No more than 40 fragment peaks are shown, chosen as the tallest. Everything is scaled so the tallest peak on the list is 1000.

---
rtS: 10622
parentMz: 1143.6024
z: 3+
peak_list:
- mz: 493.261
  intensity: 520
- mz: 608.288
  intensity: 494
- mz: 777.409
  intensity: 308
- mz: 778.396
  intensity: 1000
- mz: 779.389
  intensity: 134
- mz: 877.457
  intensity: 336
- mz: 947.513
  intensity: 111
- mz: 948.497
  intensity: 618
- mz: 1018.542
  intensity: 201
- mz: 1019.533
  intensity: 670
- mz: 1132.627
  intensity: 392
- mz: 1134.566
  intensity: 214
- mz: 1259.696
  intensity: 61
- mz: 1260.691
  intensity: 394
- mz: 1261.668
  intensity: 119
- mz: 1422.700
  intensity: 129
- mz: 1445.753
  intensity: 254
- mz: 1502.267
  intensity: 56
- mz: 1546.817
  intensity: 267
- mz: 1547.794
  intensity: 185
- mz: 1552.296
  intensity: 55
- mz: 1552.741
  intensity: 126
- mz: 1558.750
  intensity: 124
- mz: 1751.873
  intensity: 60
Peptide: LVLTSANGQDIKLDNGSGVTGQGALAAVGLN[Deamidated]SGTTK
Confidence: fairly high, 90%
PTMs: deamidation on N31 | Monoisotopic mass: 3427.7795 Da | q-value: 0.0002 | Measured neutral mass: 3427.785 Da | Order not shown by the fragments: L1-L3, T4-A6, N7-V19, G21-Q22, G23-A24, G29-L30, S32-K36
Peak assignments: 493.261 -> y5+, 608.288 -> y6+, 778.396 -> y8+, 877.457 -> y9+, 948.497 -> y10+, 1019.533 -> y11+, 1132.627 -> y12+, 1260.691 -> y14+, 1422.700 -> y30++, 1445.753 -> y16+, 1546.817 -> y17+, 1552.296 -> y33++

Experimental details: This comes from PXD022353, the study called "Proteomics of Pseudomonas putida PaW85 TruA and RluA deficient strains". The sample material stems from Pseudomonas putida KT2440. Sample details: strain: PaW85 (KT2440 isogenic); material: whole cells; genotype: rluA deletion; medium: M9 glucose + casamino acids; time: mid-log phase. Proteins were subjected to digestion with trypsin. Mass spectrometer used: LTQ Orbitrap XL.